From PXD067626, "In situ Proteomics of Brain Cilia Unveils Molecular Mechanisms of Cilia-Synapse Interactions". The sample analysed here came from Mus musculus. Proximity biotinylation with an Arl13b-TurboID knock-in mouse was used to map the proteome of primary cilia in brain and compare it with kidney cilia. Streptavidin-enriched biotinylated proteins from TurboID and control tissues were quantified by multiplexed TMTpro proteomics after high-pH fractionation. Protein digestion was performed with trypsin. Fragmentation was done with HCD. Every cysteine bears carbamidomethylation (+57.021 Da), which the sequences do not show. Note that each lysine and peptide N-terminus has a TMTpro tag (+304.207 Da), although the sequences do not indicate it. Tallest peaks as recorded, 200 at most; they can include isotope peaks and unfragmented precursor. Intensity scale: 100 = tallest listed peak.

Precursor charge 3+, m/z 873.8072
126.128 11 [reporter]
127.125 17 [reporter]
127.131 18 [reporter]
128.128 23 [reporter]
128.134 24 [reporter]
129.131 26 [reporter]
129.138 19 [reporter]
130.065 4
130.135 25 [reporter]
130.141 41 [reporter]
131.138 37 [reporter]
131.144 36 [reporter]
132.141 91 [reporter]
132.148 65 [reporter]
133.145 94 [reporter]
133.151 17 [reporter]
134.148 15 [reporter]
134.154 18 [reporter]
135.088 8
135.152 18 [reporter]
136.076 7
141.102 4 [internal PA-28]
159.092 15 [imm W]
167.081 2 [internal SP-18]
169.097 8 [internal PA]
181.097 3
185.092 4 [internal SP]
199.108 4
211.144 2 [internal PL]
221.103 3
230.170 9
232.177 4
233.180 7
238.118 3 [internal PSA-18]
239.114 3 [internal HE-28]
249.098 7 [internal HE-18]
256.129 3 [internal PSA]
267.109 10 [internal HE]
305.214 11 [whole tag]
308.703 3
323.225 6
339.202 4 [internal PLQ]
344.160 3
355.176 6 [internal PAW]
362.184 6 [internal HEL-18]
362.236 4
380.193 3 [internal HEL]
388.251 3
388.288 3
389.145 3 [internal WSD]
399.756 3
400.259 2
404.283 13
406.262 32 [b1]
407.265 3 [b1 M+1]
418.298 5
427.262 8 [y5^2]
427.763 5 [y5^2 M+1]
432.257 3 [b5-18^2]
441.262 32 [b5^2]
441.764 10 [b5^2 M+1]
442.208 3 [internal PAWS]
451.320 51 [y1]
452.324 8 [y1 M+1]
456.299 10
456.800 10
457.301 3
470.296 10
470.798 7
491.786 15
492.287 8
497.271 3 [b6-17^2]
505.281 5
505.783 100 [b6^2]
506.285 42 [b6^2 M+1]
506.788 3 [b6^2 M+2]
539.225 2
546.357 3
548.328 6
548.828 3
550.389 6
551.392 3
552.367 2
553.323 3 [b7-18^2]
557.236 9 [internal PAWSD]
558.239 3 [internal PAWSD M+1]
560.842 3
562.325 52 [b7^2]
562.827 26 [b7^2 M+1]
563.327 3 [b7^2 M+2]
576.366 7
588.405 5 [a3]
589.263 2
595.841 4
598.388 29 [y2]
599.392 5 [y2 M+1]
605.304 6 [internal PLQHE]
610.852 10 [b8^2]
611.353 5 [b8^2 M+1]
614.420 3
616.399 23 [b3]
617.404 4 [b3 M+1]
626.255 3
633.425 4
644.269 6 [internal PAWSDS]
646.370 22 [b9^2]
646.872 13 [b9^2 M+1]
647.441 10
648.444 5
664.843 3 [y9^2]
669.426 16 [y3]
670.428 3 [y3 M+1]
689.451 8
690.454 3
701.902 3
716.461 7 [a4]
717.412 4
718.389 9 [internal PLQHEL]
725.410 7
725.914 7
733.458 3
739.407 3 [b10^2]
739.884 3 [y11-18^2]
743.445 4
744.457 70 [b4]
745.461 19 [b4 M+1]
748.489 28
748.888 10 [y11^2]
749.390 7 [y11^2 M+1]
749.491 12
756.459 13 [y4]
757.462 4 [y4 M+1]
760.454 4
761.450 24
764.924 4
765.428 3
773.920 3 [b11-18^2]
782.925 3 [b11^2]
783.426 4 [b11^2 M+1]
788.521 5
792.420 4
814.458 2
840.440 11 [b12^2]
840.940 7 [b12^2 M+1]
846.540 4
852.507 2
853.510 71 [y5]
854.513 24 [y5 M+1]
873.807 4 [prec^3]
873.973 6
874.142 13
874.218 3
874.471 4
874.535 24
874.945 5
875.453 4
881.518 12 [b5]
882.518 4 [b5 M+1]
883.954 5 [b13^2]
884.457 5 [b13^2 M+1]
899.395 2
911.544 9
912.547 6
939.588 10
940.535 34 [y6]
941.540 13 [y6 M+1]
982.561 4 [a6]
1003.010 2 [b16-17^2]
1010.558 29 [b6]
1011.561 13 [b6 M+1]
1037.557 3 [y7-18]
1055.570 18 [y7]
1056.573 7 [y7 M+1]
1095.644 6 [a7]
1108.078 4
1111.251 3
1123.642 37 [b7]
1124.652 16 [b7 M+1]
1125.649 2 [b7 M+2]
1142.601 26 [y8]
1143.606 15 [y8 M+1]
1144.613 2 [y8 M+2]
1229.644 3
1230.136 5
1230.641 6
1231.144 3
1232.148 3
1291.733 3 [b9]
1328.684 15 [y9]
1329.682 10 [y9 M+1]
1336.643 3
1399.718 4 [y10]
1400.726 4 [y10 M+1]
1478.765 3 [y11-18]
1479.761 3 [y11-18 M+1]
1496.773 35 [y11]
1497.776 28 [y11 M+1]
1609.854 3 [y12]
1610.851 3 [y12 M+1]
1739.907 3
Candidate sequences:
  TPLQHELPAWSDSPSAFK (confidence 0.99)
Modifications: only the fixed ones
Elemental formula: C108[13C]14H185N25[15N]4O34
Intensity explained: 80%
Residues whose order the peaks leave open: P2-L3